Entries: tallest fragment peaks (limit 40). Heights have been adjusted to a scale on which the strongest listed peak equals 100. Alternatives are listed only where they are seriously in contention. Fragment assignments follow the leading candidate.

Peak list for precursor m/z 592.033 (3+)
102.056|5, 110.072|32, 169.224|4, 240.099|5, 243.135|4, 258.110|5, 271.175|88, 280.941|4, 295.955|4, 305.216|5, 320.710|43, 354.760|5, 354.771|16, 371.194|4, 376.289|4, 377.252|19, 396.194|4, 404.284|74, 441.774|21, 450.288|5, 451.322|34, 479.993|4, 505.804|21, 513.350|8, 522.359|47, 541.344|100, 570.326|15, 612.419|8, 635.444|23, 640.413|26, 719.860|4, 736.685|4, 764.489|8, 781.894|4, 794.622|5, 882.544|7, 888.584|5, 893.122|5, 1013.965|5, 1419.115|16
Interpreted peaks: 451.322: y1 +K[TMTpro], 522.359: y2 +A, 635.444: y3 +L, 764.489: y4 +E, 404.284: b1 +[TMTpro]-V, 541.344: b2 +H, 271.175: b2^2, 640.413: b3 +V, 320.710: b3^2, 377.252: b4^2 +L, 882.544: b5 +E, 441.774: b5^2, 505.804: b6^2 +Q, 570.326: b7^2 +E, 376.289: a1, 513.350: a2, 612.419: a3, 240.099: EQ-H2O internal, 243.135: LE internal, 258.110: EQ internal, 371.194: LEQ internal, 102.056: Imm-E, 110.072: Imm-H, 305.216: tag ion
Sequences that fit:
#1 [TMTpro]-VHVLEQELAK[TMTpro], confident, 99%
PTMs: a TMTpro tag on the N-terminus and a TMTpro tag on K10
Formula: C68[13C]14H138N16[15N]4O22
Calculated monoisotopic mass: 1773.0646 Da
Explained intensity: 87%
Cleavages seen: 9 of 9
From protein: Ciliary rootlet coiled-coil protein 2 (Crocc2, F6XLV1)
Location: 1302-1311
Taxon: Mus musculus
Measured neutral mass: 1773.077 Da

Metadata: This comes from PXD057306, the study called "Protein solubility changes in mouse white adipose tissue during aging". Sample source (organism): Mus musculus. Recorded for this sample: run type: fraction series; material: white adipose tissue; fraction: basic pH reverse phase fraction 34. Peptides were generated by digestion with trypsin. Recorded with HCD fragmentation (instrument: Q Exactive HF).